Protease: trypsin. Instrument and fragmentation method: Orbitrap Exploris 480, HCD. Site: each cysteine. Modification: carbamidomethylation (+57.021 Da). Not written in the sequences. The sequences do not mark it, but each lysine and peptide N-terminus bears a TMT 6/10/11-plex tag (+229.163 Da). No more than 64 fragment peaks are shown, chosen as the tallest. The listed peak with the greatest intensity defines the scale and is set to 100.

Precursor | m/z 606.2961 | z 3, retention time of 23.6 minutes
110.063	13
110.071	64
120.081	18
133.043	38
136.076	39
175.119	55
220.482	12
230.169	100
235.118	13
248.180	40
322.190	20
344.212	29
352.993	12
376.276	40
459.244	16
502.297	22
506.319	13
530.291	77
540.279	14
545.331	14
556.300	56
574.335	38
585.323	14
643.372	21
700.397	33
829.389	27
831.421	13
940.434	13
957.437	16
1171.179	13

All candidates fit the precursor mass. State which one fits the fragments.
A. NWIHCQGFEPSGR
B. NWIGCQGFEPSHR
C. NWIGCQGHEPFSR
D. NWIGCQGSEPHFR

D

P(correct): 0.99
Annotation:
175.12 → y1
322.19 → y2
459.24 → y3
556.30 → y4
829.39 → y7
957.44 → y8
344.21 → b1
530.29 → b2
643.37 → b3
700.40 → b4
940.43 → y8-NH3
502.30 → a2
235.12 → PH internal
110.07 → Imm-H
120.08 → Imm-F
133.04 → Imm-C(cam)
230.17 → intact tag